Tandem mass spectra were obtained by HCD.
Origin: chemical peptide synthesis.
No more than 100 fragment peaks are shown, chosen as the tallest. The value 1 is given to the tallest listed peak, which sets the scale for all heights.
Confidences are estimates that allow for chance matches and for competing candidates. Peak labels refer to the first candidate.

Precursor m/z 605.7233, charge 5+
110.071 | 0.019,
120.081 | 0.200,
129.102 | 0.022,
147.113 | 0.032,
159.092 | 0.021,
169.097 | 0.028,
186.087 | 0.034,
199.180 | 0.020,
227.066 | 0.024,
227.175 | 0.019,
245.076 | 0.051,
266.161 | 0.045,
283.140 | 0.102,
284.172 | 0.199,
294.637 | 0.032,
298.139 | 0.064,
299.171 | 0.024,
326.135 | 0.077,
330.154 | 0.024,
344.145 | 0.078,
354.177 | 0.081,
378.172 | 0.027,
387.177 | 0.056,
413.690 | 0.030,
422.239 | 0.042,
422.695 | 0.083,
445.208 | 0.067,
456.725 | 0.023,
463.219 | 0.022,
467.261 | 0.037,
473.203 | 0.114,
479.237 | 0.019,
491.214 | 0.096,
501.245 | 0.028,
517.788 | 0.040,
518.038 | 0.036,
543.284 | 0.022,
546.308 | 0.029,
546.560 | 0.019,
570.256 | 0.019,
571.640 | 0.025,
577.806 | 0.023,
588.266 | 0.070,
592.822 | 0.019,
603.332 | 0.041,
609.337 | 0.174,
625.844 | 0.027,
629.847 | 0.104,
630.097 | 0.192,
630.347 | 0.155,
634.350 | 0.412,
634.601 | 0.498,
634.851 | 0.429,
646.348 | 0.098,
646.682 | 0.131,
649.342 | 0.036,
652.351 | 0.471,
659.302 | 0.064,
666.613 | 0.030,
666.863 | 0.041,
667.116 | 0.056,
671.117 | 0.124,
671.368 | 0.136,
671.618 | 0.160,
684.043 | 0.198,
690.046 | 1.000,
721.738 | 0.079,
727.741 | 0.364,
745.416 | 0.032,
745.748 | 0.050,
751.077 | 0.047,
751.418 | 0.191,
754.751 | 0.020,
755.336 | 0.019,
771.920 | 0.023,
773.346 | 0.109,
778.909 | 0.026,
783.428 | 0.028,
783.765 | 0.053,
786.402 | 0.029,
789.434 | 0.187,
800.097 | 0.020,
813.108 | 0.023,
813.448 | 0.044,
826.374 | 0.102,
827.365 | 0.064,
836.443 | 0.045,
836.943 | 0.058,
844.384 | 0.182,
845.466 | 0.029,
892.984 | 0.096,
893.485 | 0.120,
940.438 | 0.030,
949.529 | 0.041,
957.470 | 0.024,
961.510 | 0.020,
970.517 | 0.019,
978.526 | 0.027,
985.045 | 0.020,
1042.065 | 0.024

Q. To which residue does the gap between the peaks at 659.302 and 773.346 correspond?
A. Spacing 114.044 -> asparagine (N), residue mass 114.043.

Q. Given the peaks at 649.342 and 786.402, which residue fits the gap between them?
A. Gap of 137.060 observed, consistent with residue mass 137.059 for histidine (H).

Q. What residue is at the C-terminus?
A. Lysine, symbol K.

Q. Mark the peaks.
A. 110.071 -> imm H | 120.081 -> imm F | 129.102 -> y1-H2O | 147.113 -> y1 | 159.092 -> imm W | 169.097 -> internal-PA | 186.087 -> internal-AN | 199.180 -> internal-LL-CO | 227.066 -> b2-H2O | 227.175 -> internal-LL | 245.076 -> b2 | 266.161 -> y2-H2O | 283.140 -> internal-PAN | 284.172 -> y2 | 299.171 -> internal-NAL | 326.135 -> b3-H2O | 344.145 -> b3 | 354.177 -> internal-PANA | 463.219 -> a4 | 467.261 -> internal-PANAL | 473.203 -> b4-H2O | 491.214 -> b4 | 543.284 -> y8++ | 570.256 -> b5-H2O | 571.640 -> y13+++ | 588.266 -> b5 | 592.822 -> y9++ | 609.337 -> y14+++ | 649.342 -> y5 | 652.351 -> y15+++ | 659.302 -> b6 | 690.046 -> y16+++ | 727.741 -> y17+++ | 751.418 -> y18+++ | 755.336 -> b7-H2O | 773.346 -> b7 | 778.909 -> y12++ | 786.402 -> y6 | 789.434 -> y19+++ | 813.108 -> y20+++ | 813.448 -> y20+++ M+1 | 826.374 -> b8-H2O | 827.365 -> b8-NH3 | 844.384 -> b8 | 845.466 -> y21+++ | 940.438 -> b9-NH3 | 957.470 -> b9 | 961.510 -> b17-H2O++ | 970.517 -> b17++

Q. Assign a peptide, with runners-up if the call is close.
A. EDVFPANALLEIRPFQVWLHHLDHK (confidence 0.99)

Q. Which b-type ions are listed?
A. b2, b3, b4, b5, b6, b7, b8, b9 and b17.

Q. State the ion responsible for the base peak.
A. You are looking at y16+++ at m/z 690.046, which corresponds to the last 16 residues (LEIRPFQVWLHHLDHK), charge 3+.

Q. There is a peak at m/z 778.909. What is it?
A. Ion: y12++. m/z: 778.909. Corresponds to the last 12 residues (PFQVWLHHLDHK), charge 2+.